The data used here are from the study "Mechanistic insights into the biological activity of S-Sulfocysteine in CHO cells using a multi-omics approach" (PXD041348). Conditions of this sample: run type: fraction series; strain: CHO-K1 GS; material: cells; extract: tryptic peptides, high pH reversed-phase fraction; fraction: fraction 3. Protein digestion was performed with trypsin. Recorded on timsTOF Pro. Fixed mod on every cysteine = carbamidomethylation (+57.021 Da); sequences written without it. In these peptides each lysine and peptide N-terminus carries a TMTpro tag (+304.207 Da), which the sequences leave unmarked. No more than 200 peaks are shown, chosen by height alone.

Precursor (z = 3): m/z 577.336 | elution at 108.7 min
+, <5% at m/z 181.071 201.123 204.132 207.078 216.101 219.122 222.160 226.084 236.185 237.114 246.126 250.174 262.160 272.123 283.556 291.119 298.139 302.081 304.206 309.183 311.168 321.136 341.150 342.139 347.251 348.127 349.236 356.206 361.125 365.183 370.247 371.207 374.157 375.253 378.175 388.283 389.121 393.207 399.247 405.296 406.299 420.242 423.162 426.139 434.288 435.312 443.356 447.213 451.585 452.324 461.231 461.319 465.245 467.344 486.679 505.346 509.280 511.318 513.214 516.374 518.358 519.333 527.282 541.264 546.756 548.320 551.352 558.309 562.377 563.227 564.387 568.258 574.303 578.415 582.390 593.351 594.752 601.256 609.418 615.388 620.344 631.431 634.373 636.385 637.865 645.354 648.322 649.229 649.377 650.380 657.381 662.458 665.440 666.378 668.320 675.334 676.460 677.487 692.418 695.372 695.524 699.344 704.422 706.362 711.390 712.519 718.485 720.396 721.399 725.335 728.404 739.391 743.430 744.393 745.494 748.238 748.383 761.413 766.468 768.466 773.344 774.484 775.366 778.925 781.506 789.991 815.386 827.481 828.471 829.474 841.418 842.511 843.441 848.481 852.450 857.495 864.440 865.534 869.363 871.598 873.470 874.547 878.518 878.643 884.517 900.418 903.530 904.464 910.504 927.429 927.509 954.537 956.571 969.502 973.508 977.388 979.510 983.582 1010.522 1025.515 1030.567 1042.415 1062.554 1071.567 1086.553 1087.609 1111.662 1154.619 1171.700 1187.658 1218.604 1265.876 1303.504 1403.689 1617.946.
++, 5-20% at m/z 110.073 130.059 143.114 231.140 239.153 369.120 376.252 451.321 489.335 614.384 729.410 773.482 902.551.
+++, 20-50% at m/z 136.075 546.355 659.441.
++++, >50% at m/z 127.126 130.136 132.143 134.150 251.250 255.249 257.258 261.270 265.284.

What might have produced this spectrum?
ALGLNEVDYK (prob. 0.99)

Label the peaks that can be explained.
130.14 reporter, 134.15 reporter, 132.14 reporter, 127.13 reporter, 546.36 b3, 136.08 immonium Y, 659.44 b4, 729.41 y3, 489.34 b2, 614.38 y2, 773.48 b5, 376.25 b1, 451.32 y1, 828.47 y4, 745.49 a5, 829.47 y4 isotope, 452.32 y1 isotope, 615.39 y2 isotope, 884.52 b6-H2O, 518.36 a3, 527.28 y6-H2O^2+, 356.21 y3-H2O^2+, 983.58 b7-H2O, 434.29 y1-NH3, 774.48 b5 isotope, 1071.57 y6

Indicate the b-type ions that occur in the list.
b1, b2, b3, b4 and b5.

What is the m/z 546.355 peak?
m/z 546.355 is due to b3, that is, the first 3 residues (ALG), charge 1+.

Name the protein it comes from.
Unconventional myosin-VI (Myo6, A0A8C2N7S4), residues 741 to 750; number of other genes with the same peptide: 2.

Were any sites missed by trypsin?
Missed cleavages: none.